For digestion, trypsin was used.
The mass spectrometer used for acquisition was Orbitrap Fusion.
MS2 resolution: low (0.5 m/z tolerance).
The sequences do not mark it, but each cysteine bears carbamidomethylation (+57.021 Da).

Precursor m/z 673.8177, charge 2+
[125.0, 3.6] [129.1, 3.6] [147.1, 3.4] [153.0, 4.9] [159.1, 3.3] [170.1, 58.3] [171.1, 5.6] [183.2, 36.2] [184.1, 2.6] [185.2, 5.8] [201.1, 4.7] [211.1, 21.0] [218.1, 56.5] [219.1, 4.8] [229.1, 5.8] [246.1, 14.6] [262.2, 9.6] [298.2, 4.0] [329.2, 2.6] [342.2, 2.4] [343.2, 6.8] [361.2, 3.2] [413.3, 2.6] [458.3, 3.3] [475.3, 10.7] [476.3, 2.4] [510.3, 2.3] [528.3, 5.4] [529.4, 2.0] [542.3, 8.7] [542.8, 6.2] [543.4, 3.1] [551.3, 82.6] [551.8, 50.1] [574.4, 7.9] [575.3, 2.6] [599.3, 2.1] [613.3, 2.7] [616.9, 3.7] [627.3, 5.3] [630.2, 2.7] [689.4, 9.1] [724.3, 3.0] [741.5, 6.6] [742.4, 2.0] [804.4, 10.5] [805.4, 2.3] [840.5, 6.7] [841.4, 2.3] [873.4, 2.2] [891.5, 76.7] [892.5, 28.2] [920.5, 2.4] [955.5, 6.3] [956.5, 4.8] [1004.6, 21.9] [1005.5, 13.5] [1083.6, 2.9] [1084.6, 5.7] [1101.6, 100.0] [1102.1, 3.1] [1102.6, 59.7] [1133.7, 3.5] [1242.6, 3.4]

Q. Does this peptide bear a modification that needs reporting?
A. No, nothing to report.

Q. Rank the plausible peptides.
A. NMPLSDDVNVDK (99%)

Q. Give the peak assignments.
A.
y1-H2O: 129.1
y1: 147.1
a2: 218.1
b2-NH3: 229.1
b2: 246.1
y2: 262.2
b3: 343.2
y3: 361.2
y4-NH3: 458.3
y4: 475.3
y4 13C: 476.3
y10-H2O 2+: 542.3
b5: 543.4
y10 2+: 551.3
y5: 574.4
y5 13C: 575.3
y11 2+: 616.9
y6: 689.4
y7: 804.4
y7 13C: 805.4
y8-H2O: 873.4
y8: 891.5
y8 13C: 892.5
y9: 1004.6
y9 13C: 1005.5
y10-H2O: 1083.6
y10-NH3: 1084.6
y10: 1101.6

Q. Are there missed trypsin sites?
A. Count: 0.